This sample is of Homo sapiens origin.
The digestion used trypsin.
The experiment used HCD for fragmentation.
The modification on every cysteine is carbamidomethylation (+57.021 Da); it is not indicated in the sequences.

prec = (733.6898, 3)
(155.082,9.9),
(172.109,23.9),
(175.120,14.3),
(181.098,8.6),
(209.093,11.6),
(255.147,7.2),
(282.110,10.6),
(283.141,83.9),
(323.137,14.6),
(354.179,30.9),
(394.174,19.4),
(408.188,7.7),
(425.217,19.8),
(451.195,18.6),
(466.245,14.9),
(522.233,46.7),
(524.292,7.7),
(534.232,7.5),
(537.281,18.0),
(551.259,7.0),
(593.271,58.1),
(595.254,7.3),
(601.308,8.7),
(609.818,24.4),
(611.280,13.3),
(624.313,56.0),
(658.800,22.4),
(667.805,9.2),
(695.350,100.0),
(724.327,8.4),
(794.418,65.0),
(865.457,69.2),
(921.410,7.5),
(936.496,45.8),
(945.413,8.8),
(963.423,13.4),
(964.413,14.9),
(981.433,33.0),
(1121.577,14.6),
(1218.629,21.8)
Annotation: 175.120 (y1); 466.245 (y3); 537.281 (y4); 624.313 (y5); 695.350 (y6); 794.418 (y7); 865.457 (y8); 936.496 (y9); 1121.577 (y11); 1218.629 (y12); 609.818 (y12²⁺); 611.280 (b7); 981.433 (b11); 601.308 (y12-NH3²⁺); 209.093 (b2-H2O); 323.137 (b3-H2O); 394.174 (b4-H2O); 451.195 (b5-H2O); 522.233 (b6-H2O); 593.271 (b7-H2O); 963.423 (b11-H2O); 964.413 (b11-NH3); 155.082 (int. PG); 283.141 (int. PNA); 354.179 (int. APGQ); 425.217 (int. PGQAA)
First choice: [+42.0106]-SPNAGAAPDSAPGQAAVASAYQR
Est. probability: 0.99
Close rivals: nothing close
Mass error: +5.6 ppm
Explained intensity: 85%
Protein match: Phenylethanolamine N-methyltransferase (PNMT, P11086)
Measured neutral mass: 2198.048 Da